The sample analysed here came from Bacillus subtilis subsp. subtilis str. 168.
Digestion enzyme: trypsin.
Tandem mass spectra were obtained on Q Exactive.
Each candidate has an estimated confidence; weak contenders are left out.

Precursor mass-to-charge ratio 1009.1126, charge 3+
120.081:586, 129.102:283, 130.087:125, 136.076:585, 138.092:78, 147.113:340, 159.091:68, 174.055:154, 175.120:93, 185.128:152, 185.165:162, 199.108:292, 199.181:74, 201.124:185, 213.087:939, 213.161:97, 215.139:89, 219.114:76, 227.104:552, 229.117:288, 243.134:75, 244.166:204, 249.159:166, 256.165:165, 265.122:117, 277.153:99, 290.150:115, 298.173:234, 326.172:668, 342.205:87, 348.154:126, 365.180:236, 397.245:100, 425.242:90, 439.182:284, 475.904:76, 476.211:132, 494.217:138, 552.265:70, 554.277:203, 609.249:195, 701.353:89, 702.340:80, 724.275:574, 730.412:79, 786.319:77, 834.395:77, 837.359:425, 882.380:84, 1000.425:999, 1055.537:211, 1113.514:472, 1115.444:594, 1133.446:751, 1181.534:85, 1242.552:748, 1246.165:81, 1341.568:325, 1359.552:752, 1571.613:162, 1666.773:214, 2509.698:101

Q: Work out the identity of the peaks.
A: 147.11 y1 +K; 365.18 y2 +W[+31.9898]; 494.22 y3 +E; 609.25 y4 +D; 724.28 y5 +D; 837.36 y6 +I; 1000.43 y7 +Y; 1113.51 y8 +L; 1242.55 y9 +E; 1666.77 y13; 1133.45 b9; 1359.55 b11 +PE; 1571.61 b13 +PD; 786.32 b13^2; 129.10 y1-H2O; 130.09 y1-NH3; 348.15 y2-NH3; 476.21 y3-H2O; 1115.44 b9-H2O; 185.17 internal LV-CO; 199.11 internal PE-CO; 201.12 internal DL-CO; 213.09 internal PD; 213.16 internal LV; 215.14 internal EL-CO; 227.10 internal PE; 229.12 internal DL; 243.13 internal EL; 249.16 internal LY-CO; 277.15 internal LY; 326.17 internal PDL; 439.18 internal PEPD; 552.27 internal PEPDL; 554.28 internal PDLVE; 120.08 immonium F; 136.08 immonium Y; 159.09 immonium W

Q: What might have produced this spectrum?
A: EGSDDYRYFPEPDLVELYIDDEW[+31.9898]K
Assignment confidence: 90%

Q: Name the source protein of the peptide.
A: Aspartyl/glutamyl-tRNA(Asn/Gln) amidotransferase subunit B (gatB, O30509), residues 263 to 286.

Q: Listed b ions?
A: b9, b11 and b13.

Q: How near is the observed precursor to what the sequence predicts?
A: theoretical_mz=1009.1136; error=-1.0 ppm.

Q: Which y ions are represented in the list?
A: y1, y2, y3, y4, y5, y6, y7, y8, y9 and y13.